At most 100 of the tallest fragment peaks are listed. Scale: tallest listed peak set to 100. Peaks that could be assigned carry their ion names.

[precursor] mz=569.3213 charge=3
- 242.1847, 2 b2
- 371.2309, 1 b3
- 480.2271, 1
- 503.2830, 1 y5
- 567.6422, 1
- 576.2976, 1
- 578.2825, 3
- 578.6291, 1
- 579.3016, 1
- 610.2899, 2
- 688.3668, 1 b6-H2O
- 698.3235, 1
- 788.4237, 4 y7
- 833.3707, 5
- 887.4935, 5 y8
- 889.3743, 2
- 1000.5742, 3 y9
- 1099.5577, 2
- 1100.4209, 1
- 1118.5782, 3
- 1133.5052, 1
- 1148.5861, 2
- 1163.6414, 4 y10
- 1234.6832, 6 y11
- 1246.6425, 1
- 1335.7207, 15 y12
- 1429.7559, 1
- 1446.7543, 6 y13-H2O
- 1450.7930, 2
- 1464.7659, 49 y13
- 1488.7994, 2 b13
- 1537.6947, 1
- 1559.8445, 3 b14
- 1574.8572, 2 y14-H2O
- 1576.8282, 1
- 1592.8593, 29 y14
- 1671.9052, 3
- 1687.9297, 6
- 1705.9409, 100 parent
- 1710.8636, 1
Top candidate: LKETAYIVERPSTAK
Match probability: 0.99
Alternatives: none close
Monoisotopic mass: 1704.9410 Da
Precursor mass error: +0.6 ppm
Bond coverage: 11 of 14
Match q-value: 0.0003
Protein match: Bcl-2-associated transcription factor 1 (Bclaf1, Q8K019)
Position in protein: 459-473
Neutral mass: 1704.942 Da

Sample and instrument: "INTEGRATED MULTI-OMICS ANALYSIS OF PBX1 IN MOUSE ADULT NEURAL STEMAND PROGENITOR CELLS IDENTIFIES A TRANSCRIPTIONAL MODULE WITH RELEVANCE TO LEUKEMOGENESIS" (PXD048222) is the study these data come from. The sample was obtained from Mus musculus. Cleaved with trypsin. Instrument = timsTOF Pro 2. The software merged each recognised isotope cluster into one peak at charge 1.